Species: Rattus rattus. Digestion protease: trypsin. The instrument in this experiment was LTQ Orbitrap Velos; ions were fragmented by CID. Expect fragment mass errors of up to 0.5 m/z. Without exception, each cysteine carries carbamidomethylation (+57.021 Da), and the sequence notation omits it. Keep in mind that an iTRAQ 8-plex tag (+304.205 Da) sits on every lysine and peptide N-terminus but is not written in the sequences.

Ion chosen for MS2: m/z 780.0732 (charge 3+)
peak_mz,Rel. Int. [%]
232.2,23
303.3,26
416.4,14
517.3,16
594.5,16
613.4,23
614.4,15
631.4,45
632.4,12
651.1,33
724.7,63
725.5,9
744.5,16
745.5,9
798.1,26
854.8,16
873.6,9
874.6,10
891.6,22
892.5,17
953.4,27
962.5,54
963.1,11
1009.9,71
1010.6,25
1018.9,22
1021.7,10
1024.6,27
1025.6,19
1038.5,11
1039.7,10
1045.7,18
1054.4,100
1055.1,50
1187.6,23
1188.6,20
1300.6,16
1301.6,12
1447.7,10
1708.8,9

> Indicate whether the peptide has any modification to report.
Yes: oxidation on M9.

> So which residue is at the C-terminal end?
It is arginine (R).

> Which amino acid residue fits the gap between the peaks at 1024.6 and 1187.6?
Gap: 163.0 | Match: tyrosine (Y) | Residue mass: 163.1

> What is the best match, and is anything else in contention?
EISNFEYLM[+15.9949]FLNTIAGR - confident

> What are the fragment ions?
232.2 = y2, 303.3 = y3, 416.4 = y4, 517.3 = y5, 594.5 = b7(2+), 613.4 = y6-18, 631.4 = y6, 632.4 = y6 M+1, 651.1 = b8(2+), 724.7 = b9(2+), 744.5 = y7, 745.5 = y7 M+1, 798.1 = b10(2+), 854.8 = b11(2+), 891.6 = y8, 962.5 = b13(2+), 1009.9 = b14-18(2+), 1018.9 = b14(2+), 1024.6 = b6, 1025.6 = b6 M+1, 1038.5 = y9, 1054.4 = b15(2+), 1187.6 = b7, 1188.6 = b7 M+1, 1300.6 = b8, 1301.6 = b8 M+1, 1447.7 = b9

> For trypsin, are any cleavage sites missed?
No missed cleavages.

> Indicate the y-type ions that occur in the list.
y2, y3, y4, y5, y6, y7, y8 and y9.